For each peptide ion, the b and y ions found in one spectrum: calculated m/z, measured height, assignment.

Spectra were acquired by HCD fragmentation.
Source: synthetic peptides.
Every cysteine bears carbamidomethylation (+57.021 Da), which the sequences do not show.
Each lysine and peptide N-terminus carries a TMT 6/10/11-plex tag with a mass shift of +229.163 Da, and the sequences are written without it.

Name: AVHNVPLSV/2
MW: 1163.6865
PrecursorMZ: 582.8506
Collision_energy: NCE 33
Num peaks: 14
205.118 110 y2
301.207 30 b1
318.202 50 y3
326.192 999 b4²⁺
375.727 859 b5²⁺
400.276 90 b2
415.255 450 y4
424.253 130 b6²⁺
480.795 70 b7²⁺
514.324 20 y5
524.311 20 b8²⁺
537.335 90 b3
651.378 250 b4
750.446 340 b5

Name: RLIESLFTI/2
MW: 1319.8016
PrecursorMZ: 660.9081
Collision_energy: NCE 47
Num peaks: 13
132.102 330 y1
233.150 480 y2
371.245 849 b4²⁺
386.271 400 b1
414.761 999 b5²⁺
471.303 200 b6²⁺
499.355 100 b2
544.837 50 b7²⁺
612.439 100 b3
741.482 440 b4
828.514 509 b5
941.598 160 b6
1088.667 20 b7

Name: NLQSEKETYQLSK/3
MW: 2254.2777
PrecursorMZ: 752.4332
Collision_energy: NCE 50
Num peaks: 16
344.213 999 b1
376.276 200 y1
457.297 370 b2
463.308 220 y2
576.392 100 y3
579.848 30 b6²⁺
585.356 300 b3
672.388 120 b4
694.893 10 b8²⁺
704.450 30 y4
776.425 30 b9²⁺
801.430 140 b5
867.514 10 y5
968.561 20 y6
1097.604 10 y7
1158.688 10 b6

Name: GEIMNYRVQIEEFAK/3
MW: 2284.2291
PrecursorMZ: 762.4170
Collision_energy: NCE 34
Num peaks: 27
287.192 200 b1
376.276 999 y1
416.234 724 b2
447.313 649 y2
529.318 475 b3
547.287 624 b7²⁺
594.381 724 y3
596.821 75 b8²⁺
660.359 450 b4
660.850 350 b9²⁺
674.893 75 y9²⁺
717.392 100 b10²⁺
723.424 699 y4
774.402 624 b5
781.914 549 b11²⁺
813.446 175 y11²⁺
846.435 500 b12²⁺
852.466 599 y5
878.966 225 y12²⁺
919.969 200 b13²⁺
935.508 325 y13²⁺
937.465 125 b6
955.488 175 b14²⁺
965.551 300 y6
1000.030 75 y14²⁺
1093.609 125 y7
1192.677 175 y8

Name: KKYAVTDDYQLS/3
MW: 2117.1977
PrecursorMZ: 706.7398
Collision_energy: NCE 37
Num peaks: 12
106.050 40 y1
219.134 100 y2
472.847 40 b2²⁺
554.378 70 b3²⁺
587.428 30 b1
589.897 160 b4²⁺
639.431 120 b5²⁺
689.955 50 b6²⁺
747.468 210 b7²⁺
804.982 999 b8²⁺
886.513 100 b9²⁺
950.543 70 b10²⁺

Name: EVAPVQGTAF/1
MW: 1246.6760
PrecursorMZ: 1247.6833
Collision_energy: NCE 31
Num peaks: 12
359.213 330 b1
458.281 549 b2
523.251 50 y5
529.318 999 b3
626.371 160 b4
719.372 180 y7
725.440 390 b5
790.409 70 y8
853.498 330 b6
910.520 130 b7
1011.567 170 b8
1082.604 140 b9

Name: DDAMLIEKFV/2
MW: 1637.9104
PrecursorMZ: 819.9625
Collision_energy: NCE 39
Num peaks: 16
345.197 310 b1
460.224 999 b2
531.261 490 b3
622.413 270 y3
662.302 739 b4
687.889 200 b8²⁺
751.455 240 y4
761.423 80 b9²⁺
775.386 679 b5
864.539 150 y5
888.470 290 b6
977.623 70 y6
1017.512 210 b7
1108.664 50 y7
1179.701 60 y8
1294.728 30 y9

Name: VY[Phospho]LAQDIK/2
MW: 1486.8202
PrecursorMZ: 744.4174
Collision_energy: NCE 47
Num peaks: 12
329.239 999 b1
376.276 759 y1
489.360 679 y2
572.268 659 b2
604.387 160 y3
685.352 290 b3
732.445 70 y4
756.389 160 b4
803.482 80 y5
884.448 90 b5
916.567 40 y6
999.475 150 b6

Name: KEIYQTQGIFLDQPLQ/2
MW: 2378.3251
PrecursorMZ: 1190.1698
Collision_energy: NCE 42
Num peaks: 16
147.076 889 y1
260.160 569 y2
357.213 410 y3
485.272 20 y4
587.428 549 b1
703.906 999 b8²⁺
716.471 919 b2
760.448 80 b9²⁺
829.555 430 b3
833.982 20 b10²⁺
992.618 290 b4
1120.677 300 b5
1221.724 90 b6
1349.783 70 b7
1406.804 110 b8
1519.888 20 b9

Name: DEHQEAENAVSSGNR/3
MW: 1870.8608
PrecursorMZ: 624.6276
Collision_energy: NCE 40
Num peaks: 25
175.119 180 y1
289.162 20 y2
306.153 290 b3²⁺
345.197 340 b1
346.183 70 y3
370.182 999 b4²⁺
433.215 130 y4
434.704 889 b5²⁺
470.222 370 b6²⁺
474.240 579 b2
520.247 509 y5
534.743 190 b7²⁺
591.765 130 b8²⁺
611.299 579 b3
619.316 270 y6
627.283 60 b9²⁺
690.353 160 y7
739.357 70 b4
804.396 170 y8
868.400 40 b5
933.438 100 y9
939.437 10 b6
1004.476 100 y10
1068.479 10 b7
1133.518 50 y11

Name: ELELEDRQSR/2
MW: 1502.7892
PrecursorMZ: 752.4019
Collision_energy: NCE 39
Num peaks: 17
175.119 789 y1
262.151 150 y2
331.172 50 y5²⁺
359.213 999 b1
390.210 669 y3
452.236 70 y7²⁺
472.297 350 b2
546.311 669 y4
557.801 150 b7²⁺
601.339 799 b3
621.830 90 b8²⁺
661.338 90 y5
665.346 350 b9²⁺
714.424 330 b4
843.466 380 b5
958.493 500 b6
1329.685 120 b9

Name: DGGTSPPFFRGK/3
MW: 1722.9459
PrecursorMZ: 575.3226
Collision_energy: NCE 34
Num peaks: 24
295.203 50 y3²⁺
345.197 529 b1
368.737 120 y4²⁺
376.276 160 y1
402.219 70 b2
433.297 639 y2
442.271 30 y5²⁺
459.240 90 b3
490.798 60 y6²⁺
539.324 659 y7²⁺
560.288 290 b4
582.840 180 y8²⁺
589.398 40 y3
633.364 90 y9²⁺
646.335 220 b10²⁺
647.320 999 b5
661.875 80 y10²⁺
674.846 30 b11²⁺
690.385 839 y11²⁺
736.467 20 y4
744.373 20 b6
980.588 40 y6
988.494 80 b8
1077.641 60 y7

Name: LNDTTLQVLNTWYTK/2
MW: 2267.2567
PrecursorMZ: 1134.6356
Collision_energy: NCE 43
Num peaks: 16
343.254 380 b1
376.276 460 y1
457.297 210 b2
477.323 480 y2
572.324 999 b3
640.387 330 y3
673.372 300 b4
774.419 480 b5
826.466 140 y4
887.504 370 b6
927.514 90 y5
1015.562 509 b7
1041.557 50 y6
1114.631 190 b8
1154.641 50 y7
1227.715 60 b9